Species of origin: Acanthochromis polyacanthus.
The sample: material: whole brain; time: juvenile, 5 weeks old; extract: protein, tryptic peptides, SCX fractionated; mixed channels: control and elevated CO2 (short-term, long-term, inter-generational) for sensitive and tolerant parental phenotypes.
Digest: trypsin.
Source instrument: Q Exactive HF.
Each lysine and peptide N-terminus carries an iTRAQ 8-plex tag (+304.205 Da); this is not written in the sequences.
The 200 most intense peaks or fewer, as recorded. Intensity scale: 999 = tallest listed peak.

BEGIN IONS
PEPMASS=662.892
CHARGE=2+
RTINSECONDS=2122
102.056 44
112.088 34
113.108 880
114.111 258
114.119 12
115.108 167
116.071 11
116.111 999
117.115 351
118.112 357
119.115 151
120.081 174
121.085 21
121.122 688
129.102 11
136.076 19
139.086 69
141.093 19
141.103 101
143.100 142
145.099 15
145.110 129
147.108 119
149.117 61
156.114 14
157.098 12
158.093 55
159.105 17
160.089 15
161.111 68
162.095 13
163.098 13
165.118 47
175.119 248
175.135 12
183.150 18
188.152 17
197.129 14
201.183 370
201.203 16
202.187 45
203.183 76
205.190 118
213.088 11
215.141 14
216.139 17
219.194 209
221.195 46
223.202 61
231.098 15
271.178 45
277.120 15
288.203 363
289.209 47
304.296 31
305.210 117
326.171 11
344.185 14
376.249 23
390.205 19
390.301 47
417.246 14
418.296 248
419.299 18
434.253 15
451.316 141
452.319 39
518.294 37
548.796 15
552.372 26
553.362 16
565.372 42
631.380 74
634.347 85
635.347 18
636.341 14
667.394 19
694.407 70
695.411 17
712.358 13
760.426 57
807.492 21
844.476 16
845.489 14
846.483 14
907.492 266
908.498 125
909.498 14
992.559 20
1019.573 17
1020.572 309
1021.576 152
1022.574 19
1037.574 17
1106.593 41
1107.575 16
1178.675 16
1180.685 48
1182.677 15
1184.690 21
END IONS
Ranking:
* IFELTELR	0.99
Chemical formula: C54[13C]7H101N14[15N]O17 | Theoretical neutral mass: 1323.7705 Da | Observed mass: 1323.769 Da | Order taken from the database: none
Peak annotations: 175.119: y1, 288.203: y2, 417.246: y3, 518.294: y4, 631.380: y5, 760.426: y6, 907.492: y7, 418.296: b1, 565.372: b2, 694.407: b3, 807.492: b4, 1037.574: b6, 158.093: y1-NH3, 271.178: y2-NH3, 1019.573: b6-H2O, 390.301: a1, 390.205: int(FEL), 102.056: Imm-E, 112.088: Imm-R-NH3, 305.210: whole tag, 113.108: reporter ion, 114.111: reporter ion, 114.119: reporter ion, 115.108: reporter ion, 116.111: reporter ion, 117.115: reporter ion, 118.112: reporter ion, 119.115: reporter ion, 121.122: reporter ion, 289.209: y2 isotope, 419.299: b1 isotope, 695.411: b3 isotope, 908.498: y7 isotope, 909.498: y7 2nd isotope